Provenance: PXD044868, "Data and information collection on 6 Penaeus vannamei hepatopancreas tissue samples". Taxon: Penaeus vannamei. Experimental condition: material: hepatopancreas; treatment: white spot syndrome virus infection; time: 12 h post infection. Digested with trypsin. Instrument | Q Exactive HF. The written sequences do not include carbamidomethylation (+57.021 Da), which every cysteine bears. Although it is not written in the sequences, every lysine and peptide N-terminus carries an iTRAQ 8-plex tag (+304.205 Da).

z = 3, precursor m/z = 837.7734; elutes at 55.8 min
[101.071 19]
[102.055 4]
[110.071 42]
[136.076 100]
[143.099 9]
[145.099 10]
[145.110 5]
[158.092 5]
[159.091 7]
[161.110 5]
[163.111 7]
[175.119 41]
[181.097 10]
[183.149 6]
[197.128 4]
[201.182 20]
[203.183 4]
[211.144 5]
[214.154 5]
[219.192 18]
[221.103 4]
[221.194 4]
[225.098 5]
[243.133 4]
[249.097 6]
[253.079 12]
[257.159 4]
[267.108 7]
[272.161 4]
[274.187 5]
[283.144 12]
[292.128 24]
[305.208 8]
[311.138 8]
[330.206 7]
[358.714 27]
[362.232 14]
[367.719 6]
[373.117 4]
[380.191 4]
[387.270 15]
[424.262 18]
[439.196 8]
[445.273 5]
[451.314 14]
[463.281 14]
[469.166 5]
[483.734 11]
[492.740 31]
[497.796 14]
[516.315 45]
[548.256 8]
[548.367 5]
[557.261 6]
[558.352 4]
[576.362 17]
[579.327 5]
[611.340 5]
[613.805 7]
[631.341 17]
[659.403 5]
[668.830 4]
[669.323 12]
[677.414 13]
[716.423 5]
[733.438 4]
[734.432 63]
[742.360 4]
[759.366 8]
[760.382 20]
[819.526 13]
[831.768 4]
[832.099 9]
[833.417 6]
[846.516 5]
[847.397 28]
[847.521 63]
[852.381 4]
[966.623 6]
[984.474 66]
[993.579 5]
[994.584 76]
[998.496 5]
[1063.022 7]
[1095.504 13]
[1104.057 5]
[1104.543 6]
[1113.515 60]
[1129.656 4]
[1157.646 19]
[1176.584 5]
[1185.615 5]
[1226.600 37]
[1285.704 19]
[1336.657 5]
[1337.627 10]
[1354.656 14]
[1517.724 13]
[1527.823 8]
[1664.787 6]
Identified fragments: 101.071 Q immonium | 102.055 E immonium | 110.071 H immonium | 136.076 Y immonium | 158.092 y1-NH3 | 175.119 y1 | 225.098 int. HS | 243.133 int. IE | 249.097 int. EH-H2O | 257.159 y2-NH3 | 267.108 int. EH | 272.161 int. LTG | 274.187 y2 | 283.144 int. FY-CO | 292.128 int. YQ | 311.138 int. FY | 362.232 b1 | 380.191 int. IEH | 387.270 y3 | 439.196 int. FYQ | 445.273 b2-H2O | 463.281 b2 | 469.166 int. HSED | 483.734 y8-H2O++ | 492.740 y8++ | 516.315 y4 | 548.256 y9-H2O++ | 548.367 a3 | 557.261 y9++ | 558.352 b3-H2O | 576.362 b3 | 613.805 y10++ | 631.341 y5 | 659.403 b4-H2O | 668.830 y11-H2O++ | 669.323 y11-NH3++ | 677.414 b4 | 716.423 b5-H2O | 734.432 b5 | 759.366 y12++ | 760.382 y6 | 819.526 a6 | 831.768 precursor-H2O+++ | 832.099 precursor-NH3+++ | 847.521 b6 | 984.474 y8 | 994.584 b7 | 998.496 b15++ | 1063.022 b16++ | 1095.504 y9-H2O | 1113.515 y9 | 1129.656 a8 | 1157.646 b8 | 1226.600 y10 | 1285.704 b9 | 1336.657 y11-H2O | 1337.627 y11-NH3 | 1354.656 y11 | 1517.724 y12 | 1527.823 b11 | 1664.787 y13
Leading candidate: GTLTGLFYQIEHSEDELVR (99%)
Modifications: only the fixed ones
Chemical formula: C105[13C]7H175N28[15N]O36
Mass error: +1.0 ppm
Share of listed intensity explained: 77%
Cleavages seen: 17 of 18
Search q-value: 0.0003
From protein: Apoptosis inhibitor (C7M84_000538, A0A3R7MEY7)